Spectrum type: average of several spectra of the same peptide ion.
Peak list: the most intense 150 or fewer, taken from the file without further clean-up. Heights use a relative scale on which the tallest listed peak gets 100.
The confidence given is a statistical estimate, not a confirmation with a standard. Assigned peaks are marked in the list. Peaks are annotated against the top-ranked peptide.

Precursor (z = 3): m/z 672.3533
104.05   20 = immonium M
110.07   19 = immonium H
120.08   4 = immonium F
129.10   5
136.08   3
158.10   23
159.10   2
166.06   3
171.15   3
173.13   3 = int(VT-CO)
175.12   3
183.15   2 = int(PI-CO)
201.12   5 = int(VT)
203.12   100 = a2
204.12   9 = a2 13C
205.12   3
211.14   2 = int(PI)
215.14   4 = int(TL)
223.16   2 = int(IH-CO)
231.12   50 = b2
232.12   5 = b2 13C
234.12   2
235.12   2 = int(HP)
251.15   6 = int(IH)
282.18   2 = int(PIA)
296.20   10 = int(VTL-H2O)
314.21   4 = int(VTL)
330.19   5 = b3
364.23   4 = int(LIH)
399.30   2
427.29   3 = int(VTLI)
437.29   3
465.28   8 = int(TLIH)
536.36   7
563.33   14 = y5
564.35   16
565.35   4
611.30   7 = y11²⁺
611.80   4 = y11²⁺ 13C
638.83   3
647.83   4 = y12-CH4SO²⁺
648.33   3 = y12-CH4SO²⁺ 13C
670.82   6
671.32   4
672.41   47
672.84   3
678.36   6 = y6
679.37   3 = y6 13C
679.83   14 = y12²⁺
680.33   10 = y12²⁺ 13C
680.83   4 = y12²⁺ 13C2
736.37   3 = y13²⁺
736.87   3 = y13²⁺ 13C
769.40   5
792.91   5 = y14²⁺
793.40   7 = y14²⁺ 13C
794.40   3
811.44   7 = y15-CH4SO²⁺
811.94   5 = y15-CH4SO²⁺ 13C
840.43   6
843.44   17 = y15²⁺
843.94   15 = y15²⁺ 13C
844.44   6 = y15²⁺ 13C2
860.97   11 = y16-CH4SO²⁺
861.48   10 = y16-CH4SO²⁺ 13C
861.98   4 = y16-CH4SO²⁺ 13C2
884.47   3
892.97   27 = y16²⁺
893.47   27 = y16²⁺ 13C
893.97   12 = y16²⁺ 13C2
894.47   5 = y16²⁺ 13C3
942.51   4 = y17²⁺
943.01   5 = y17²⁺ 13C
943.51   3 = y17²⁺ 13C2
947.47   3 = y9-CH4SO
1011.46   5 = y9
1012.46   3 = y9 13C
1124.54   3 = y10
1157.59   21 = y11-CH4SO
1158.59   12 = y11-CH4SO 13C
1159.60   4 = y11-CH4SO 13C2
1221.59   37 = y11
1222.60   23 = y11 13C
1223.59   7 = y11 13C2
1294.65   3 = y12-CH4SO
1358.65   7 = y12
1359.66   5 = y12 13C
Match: MVVTLIHPIAM(ox)DDGLRFA [very strong]
PTMs: oxidation on M11 | Explained intensity: 80% | Backbone bonds with an ion: 11 of 17 | Stretches of unproven order: A10-D12, G14-A18

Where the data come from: Organism of origin: Escherichia coli. Ion dissociation was performed by HCD.